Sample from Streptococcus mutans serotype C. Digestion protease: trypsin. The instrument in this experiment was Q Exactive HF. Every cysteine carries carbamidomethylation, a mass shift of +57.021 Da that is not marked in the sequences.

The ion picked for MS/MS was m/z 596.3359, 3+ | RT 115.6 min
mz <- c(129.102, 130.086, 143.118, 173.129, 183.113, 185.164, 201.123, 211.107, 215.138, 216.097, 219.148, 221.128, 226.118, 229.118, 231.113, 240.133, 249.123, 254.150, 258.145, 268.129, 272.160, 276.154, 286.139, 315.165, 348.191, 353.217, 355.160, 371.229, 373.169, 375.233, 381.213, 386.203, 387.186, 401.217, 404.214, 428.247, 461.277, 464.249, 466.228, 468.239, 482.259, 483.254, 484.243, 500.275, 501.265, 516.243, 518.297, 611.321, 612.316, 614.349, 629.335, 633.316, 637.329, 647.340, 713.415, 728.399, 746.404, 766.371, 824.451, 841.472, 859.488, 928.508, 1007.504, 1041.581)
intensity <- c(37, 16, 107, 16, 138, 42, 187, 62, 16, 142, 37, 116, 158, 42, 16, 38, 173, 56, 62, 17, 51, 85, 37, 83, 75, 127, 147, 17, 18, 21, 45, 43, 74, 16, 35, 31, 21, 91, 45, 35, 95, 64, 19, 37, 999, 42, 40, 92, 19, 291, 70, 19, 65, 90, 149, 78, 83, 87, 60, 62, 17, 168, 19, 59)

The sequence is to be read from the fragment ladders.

Charge 3+ and m/z 596.3359 put the neutral mass of the precursor at 1785.986 Da.

Starting from water plus a proton (19.018), the y series reads from the C-terminus:
y2 276.154: +257.136 = perhaps A + W, or E + K, or R + T (order unknown)
y3 404.214: +128.060 = Q
y4 501.265: +97.051 = P
y5 614.349: +113.084 = L/I
y6 713.415: +99.066 = V
y7 841.472: +128.057 = Q
y8 928.508: +87.036 = S
y9 1041.581: +113.073 = L/I
What is left from the last y ion to MH+: 745.41 = an unread stretch

b series, read from the N-terminus, starting from a proton (1.007):
b2 229.118: +228.111 = perhaps D + L/I, or E + V, or M + P (order unknown)
b3 286.139: +57.021 = G
b5 500.275: +214.136 = perhaps L/I + T (order unknown)
b6 647.340: +147.065 = F
b7 746.404: +99.064 = V
b8 859.488: +113.084 = L/I

That gives [gap 228.111]G[gap 214.136]FVLSQVLPQ[gap 257.136]; these steps do not settle the rest. Leu and Ile weigh the same, so both are written L.

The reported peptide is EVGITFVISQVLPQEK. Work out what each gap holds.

The gap of 228.111 is EV, calculated 228.111.
The gap of 214.136 is IT, calculated 214.132.
The gap of 257.136 is EK, calculated 257.138.
Peptide mass: 1785.988 Da (calculated).

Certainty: secure, 99%
Interpreted peaks: y2 = 276.154 | y3 = 404.214 | y4 = 501.265 | y5 = 614.349 | y6 = 713.415 | y7 = 841.472 | y8 = 928.508 | y9 = 1041.581 | b2 = 229.118 | b3 = 286.139 | b5 = 500.275 | b6 = 647.340 | b7 = 746.404 | b8 = 859.488 | y1-18 = 129.102 | y1-17 = 130.086 | y3-18 = 386.203 | y3-17 = 387.186 | y4-18 = 483.254 | y4-17 = 484.243 | y7-17 = 824.451 | b2-18 = 211.107 | b3-18 = 268.129 | b4-18 = 381.213 | b5-18 = 482.259 | b6-18 = 629.335 | b7-18 = 728.399 | a2 = 201.123 | a3 = 258.145 | int. IT = 215.138 | int. SQ = 216.097 | int. TF-28 = 221.128 | int. PQ = 226.118 | int. TF-18 = 231.113 | int. TF = 249.123 | int. GIT-18 = 254.150 | int. GIT = 272.160 | int. SQV = 315.165 | int. TFV = 348.191 | int. PQE = 355.160 | int. VGIT = 371.229 | int. VISQ = 428.247 | int. ITFV = 461.277